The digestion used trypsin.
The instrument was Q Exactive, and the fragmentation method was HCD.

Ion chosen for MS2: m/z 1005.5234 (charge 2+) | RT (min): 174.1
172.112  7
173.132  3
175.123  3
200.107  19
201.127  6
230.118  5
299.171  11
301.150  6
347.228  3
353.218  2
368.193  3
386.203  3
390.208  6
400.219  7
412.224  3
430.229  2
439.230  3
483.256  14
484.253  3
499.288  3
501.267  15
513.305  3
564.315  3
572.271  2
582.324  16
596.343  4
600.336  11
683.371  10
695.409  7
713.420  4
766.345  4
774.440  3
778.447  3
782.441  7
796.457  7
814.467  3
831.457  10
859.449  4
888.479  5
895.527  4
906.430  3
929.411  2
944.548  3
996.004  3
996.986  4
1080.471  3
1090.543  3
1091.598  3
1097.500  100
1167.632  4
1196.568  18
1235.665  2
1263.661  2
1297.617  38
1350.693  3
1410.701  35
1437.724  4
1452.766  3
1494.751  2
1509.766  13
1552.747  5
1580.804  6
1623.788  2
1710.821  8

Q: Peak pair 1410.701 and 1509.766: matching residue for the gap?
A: Gap: 99.065 | Match: valine (V) | Residue mass: 99.068

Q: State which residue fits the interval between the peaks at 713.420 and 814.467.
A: The gap is 101.047, which matches threonine (T), residue mass 101.048.

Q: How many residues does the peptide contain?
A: 18 residues in total.

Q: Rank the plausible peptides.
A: TVTQAVITVPAYFNDSQR (near certain, 99%)

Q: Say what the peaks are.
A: 390.208 (y3+), 766.345 (y6+), 929.411 (y7+), 1097.500 (y9+), 1196.568 (y10+), 1297.617 (y11+), 1410.701 (y12+), 1509.766 (y13+), 1580.804 (y14+), 430.229 (b4+), 501.267 (b5+), 600.336 (b6+), 713.420 (b7+), 814.467 (b8+), 1080.471 (y9-NH3+), 412.224 (b4-H2O+), 483.256 (b5-H2O+), 582.324 (b6-H2O+), 695.409 (b7-H2O+), 796.457 (b8-H2O+), 895.527 (b9-H2O+), 299.171 (int(QAV)), 301.150 (int(TQA)), 400.219 (int(VTQA))